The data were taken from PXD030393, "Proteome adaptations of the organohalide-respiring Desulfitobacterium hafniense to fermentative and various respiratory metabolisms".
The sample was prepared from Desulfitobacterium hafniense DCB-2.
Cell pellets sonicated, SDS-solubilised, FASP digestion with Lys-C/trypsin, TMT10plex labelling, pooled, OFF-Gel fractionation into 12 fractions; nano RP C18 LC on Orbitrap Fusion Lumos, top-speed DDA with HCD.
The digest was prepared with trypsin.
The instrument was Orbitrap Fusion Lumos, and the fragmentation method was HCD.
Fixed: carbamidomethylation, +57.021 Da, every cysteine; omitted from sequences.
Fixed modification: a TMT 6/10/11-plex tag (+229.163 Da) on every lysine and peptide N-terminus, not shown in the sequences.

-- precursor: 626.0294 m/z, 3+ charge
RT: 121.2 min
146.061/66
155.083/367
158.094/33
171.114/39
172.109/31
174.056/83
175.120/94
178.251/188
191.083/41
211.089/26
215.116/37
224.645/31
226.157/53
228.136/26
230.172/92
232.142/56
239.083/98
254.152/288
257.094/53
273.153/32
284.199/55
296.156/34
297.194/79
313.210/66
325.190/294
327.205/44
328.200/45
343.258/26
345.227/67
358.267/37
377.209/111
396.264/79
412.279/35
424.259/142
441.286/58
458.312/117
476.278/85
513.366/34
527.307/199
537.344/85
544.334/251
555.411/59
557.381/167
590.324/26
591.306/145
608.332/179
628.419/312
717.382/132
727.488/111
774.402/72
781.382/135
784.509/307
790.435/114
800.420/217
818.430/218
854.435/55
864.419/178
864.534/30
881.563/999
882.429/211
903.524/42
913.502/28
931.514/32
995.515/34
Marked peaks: 175.120 y1 +R | 232.142 y2 +G | 345.227 y3 +L | 458.312 y4 +I | 557.381 y5 +V | 628.419 y6 +A | 727.488 y7 +V | 784.509 y8 +G | 881.563 y9 +P | 441.286 y9++ | 377.209 b1 +M[Oxidation] | 476.278 b2 +V | 591.306 b3 +D | 781.382 b4 +W[Trp->Kynurenin] | 882.429 b5 +T | 995.515 b6 +I | 158.094 y1-NH3 | 215.116 y2-NH3 | 328.200 y3-NH3 | 864.534 y9-NH3 | 412.279 b2-CH4SO | 527.307 b3-CH4SO | 717.382 b4-CH4SO | 818.430 b5-CH4SO | 864.419 b5-H2O | 931.514 b6-CH4SO | 854.435 a5 | 155.083 int PG | 171.114 int VA | 228.136 int GVA | 254.152 int PGV | 284.199 int AVI | 325.190 int PGVA | 327.205 int GVAV | 424.259 int PGVAV | 537.344 int PGVAVI | 230.172 cleaved tag
Candidates: {"M[Oxidation]VDW[Trp->Kynurenin]TIPGVAVILGR": 0.90}
Modifications: oxidation on M1 and oxidation to kynurenine on W4 | Monoisotopic mass: 1875.0491 Da | Intensity explained: 73% | Taxon: Desulfitobacterium hafniense | Order not shown by the fragments: none